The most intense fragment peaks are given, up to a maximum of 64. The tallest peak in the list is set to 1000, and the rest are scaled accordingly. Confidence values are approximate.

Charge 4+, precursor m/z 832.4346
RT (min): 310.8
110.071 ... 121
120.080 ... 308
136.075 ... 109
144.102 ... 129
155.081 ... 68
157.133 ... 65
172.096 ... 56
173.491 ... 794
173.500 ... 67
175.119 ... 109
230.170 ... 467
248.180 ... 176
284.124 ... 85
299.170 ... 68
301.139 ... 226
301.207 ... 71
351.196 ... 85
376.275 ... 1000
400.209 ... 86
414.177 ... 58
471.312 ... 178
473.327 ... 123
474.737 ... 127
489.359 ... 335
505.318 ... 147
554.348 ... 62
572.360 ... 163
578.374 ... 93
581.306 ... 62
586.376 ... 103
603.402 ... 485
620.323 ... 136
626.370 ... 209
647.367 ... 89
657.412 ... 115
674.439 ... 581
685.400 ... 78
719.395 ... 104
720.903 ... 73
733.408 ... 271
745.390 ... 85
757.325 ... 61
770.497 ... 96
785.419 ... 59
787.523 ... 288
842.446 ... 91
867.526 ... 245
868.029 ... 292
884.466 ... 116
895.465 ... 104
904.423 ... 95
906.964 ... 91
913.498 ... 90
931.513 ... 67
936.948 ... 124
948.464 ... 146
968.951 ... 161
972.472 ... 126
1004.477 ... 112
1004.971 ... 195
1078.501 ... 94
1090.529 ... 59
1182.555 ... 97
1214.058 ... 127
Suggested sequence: [TMT6plex]-AGLTM[Oxidation]NDIDAFEFHEAFSGQILANLK[TMT6plex]
Estimated confidence: very high, 99%
Elemental formula: C144[13C]8H234N34[15N]2O45S | Backbone bonds with an ion: 14 of 25
Fragment matches:
110.071  immonium H
120.080  immonium F
230.170  cleaved tag
299.170  GQI internal
301.207  b1
376.275  y1
414.177  EFH internal
471.312  b3
489.359  y2
554.348  b4-H2O
572.360  b4
586.376  y3-NH3
603.402  y3
657.412  y4-NH3
674.439  y4
719.395  b5
770.497  y5-NH3
787.523  y5
884.466  b7-CH4SO
904.423  b14²⁺
948.464  b7
968.951  b15²⁺
1004.477  b16²⁺
1004.971  b16²⁺ M+1
1214.058  b20²⁺

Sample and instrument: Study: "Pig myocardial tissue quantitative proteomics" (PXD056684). organism=Sus scrofa domesticus. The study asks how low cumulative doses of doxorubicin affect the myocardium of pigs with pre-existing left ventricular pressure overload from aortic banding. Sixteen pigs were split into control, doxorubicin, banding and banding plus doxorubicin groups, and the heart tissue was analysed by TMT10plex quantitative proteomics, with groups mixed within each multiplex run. Sample details: strain: Large White; material: myocardial tissue. The proteins underwent trypsin digestion. Which instrument and fragmentation? Orbitrap Fusion and HCD.